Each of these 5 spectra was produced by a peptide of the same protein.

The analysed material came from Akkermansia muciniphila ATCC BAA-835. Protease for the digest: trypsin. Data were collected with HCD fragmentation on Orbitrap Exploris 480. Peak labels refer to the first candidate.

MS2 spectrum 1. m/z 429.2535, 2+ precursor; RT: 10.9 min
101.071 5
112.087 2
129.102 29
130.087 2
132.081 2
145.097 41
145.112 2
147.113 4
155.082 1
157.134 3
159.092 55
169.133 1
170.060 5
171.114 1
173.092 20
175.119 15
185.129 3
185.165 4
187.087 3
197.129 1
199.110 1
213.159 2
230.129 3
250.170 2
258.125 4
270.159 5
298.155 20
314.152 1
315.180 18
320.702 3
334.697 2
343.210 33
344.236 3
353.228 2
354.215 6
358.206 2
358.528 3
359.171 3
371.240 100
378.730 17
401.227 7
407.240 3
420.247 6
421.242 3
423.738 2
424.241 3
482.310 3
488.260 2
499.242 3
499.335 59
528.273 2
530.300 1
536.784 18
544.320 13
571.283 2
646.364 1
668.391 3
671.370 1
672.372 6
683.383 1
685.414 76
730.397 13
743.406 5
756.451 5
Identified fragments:
ion	m/z
y1	175.119
y3	371.240
y4	499.335
y4++	250.170
y5	685.414
y5++	343.210
y6	756.451
y6++	378.730
b2	173.092
b3	359.171
b6	683.383
y3-H2O	353.228
y3-NH3	354.215
y4-NH3	482.310
y5-NH3	668.391
y5-NH3++	334.697
b2-H2O	155.082
a2	145.097
precursor-H2O++	420.247
internal-PV-CO	169.133
internal-PV	197.129
internal-AW-CO	230.129
internal-AW	258.125
internal-WK	315.180
imm(R-NH3)	112.087
imm(W)	159.092
Putative IDs:
1. TAWKPVR 99%

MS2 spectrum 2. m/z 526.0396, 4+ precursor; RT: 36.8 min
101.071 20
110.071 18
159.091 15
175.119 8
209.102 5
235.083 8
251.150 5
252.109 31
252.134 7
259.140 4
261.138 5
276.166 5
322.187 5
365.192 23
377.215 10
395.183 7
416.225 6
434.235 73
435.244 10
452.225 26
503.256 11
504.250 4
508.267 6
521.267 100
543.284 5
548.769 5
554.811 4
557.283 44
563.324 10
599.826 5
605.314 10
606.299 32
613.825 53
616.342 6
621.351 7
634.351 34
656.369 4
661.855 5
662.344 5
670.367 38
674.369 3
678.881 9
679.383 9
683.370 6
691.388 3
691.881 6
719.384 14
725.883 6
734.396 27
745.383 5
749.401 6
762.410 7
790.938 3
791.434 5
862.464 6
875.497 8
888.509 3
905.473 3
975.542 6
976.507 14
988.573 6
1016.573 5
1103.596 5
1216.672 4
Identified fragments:
ion	m/z
y1	175.119
y2	276.166
y3	377.215
y4	434.235
y5	521.267
y5++	261.138
y6	634.351
y7	762.410
y8	875.497
y9	988.573
y10++	563.324
y12++	691.881
b2	252.109
b3	365.192
b4	452.225
b6	606.299
b7	719.384
b9	976.507
b10++	557.283
b11++	613.825
b12++	670.367
b13++	734.396
b14++	790.938
y2-NH3	259.140
y4-H2O	416.225
y5-H2O	503.256
y5-H2O++	252.134
y6-H2O	616.342
y7-NH3	745.383
y10-NH3++	554.811
y12-NH3++	683.370
b2-NH3	235.083
b10-NH3++	548.769
b11-NH3++	605.314
b12-NH3++	661.855
b13-NH3++	725.883
a7	691.388
internal-AH	209.102
internal-HL	251.150
internal-AHL	322.187
internal-WAH	395.183
internal-LWAH	508.267
internal-PGLWAH	662.344
imm(Q)	101.071
imm(H)	110.071
imm(W)	159.091
b14++ isotope	791.434
Putative IDs:
1. NHLSPGLWAHLIQLSGTTR 99%

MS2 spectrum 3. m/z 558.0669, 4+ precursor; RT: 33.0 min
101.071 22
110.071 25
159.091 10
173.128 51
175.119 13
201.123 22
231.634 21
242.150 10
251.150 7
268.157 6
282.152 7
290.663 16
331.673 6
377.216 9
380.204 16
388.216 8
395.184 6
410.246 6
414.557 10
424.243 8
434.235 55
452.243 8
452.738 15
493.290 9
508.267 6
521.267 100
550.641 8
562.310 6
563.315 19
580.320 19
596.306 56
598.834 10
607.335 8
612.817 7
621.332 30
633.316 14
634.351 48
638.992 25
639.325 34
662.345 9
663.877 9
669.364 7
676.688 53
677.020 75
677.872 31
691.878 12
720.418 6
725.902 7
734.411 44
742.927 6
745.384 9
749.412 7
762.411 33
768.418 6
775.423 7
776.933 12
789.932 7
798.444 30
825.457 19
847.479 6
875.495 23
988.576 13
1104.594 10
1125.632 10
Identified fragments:
ion	m/z
y1	175.119
y3	377.216
y4	434.235
y5	521.267
y6	634.351
y7	762.411
y8	875.495
y9	988.576
y10	1125.632
y11++	598.834
y12++	691.878
y14++	776.933
y15++	825.457
y15+++	550.641
b3	380.204
b4	493.290
b5	580.320
b5++	290.663
b8	847.479
b8++	424.243
b10	1104.594
b11++	621.332
b11+++	414.557
b12++	677.872
b13++	734.411
b14++	798.444
y7-NH3	745.384
y14-NH3++	768.418
b5-H2O	562.310
b5-NH3++	282.152
b11-NH3++	612.817
b12-NH3++	669.364
b13-NH3++	725.902
b14-NH3++	789.932
internal-LS-CO	173.128
internal-LS	201.123
internal-IQ	242.150
internal-HL	251.150
internal-WAH	395.184
internal-LWAH	508.267
imm(Q)	101.071
imm(H)	110.071
imm(W)	159.091
Putative IDs:
1. KNHLSPGLWAHLIQLSGTTR 90%

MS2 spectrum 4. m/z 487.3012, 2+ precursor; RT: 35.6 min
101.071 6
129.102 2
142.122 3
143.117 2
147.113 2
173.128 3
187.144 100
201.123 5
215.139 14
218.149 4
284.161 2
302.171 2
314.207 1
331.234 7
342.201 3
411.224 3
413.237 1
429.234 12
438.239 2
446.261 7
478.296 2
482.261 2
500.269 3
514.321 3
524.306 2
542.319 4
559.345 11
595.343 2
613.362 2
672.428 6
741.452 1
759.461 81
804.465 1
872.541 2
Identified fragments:
ion	m/z
y1	147.113
y2	218.149
y3	331.234
y4	446.261
y5	559.345
y6	672.428
y7	759.461
y8	872.541
b2	215.139
b3	302.171
y1-H2O	129.102
y2-NH3	201.123
y3-NH3	314.207
y4-NH3	429.234
y5-NH3	542.319
y7-H2O	741.452
b3-H2O	284.161
a2	187.144
precursor-H2O++	478.296
internal-LLD	342.201
internal-LDLA	413.237
Putative IDs:
1. TISLLDLAK 99%

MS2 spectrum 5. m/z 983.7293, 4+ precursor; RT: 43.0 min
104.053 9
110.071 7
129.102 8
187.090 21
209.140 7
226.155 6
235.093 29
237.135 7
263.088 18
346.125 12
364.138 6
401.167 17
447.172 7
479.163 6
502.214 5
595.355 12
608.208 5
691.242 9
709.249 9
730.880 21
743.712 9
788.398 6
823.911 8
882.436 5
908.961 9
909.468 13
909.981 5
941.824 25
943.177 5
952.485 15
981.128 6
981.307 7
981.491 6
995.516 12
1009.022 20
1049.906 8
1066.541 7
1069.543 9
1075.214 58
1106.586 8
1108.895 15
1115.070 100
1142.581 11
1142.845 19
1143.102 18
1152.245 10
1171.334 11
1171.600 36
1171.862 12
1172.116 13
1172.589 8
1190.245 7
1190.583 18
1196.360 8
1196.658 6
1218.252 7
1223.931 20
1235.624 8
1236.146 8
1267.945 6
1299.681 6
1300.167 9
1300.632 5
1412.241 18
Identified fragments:
ion	m/z
y13++	730.880
y14++	788.398
y15++	823.911
y17++	908.961
y18++	952.485
y19++	1009.022
y20++	1066.541
y21++	1115.070
y21+++	743.712
y22++	1171.600
y23++	1235.624
y24++	1299.681
y25+++	909.468
y26++	1412.241
y26+++	941.824
y30+++	1075.214
y31+++	1108.895
y33+++	1190.245
y34+++	1223.931
b2	263.088
b3	364.138
b4	479.163
b5	608.208
b6	709.249
b3-H2O	346.125
b6-H2O	691.242
a2	235.093
internal-PK	226.155
internal-PSTD	401.167
internal-TDET	447.172
internal-PKQQI	595.355
imm(M)	104.053
y33+++ isotope	1190.583
Putative IDs:
1. MMTDETPSTDPKQQIPDLSGLADFQFGPAWARPGAR 99%

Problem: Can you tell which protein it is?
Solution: Uncharacterized protein (Amuc_1704, B2UMG6).

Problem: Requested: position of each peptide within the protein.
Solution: MMTDETPSTDPKQQIPDLSGLADFQFGPAWARPGAR (1-36), TISLLDLAK (136-144), TAWKPVR (276-282), KNHLSPGLWAHLIQLSGTTR (323-342), NHLSPGLWAHLIQLSGTTR (324-342).

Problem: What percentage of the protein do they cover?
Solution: Covered residues: 72/547 (13%).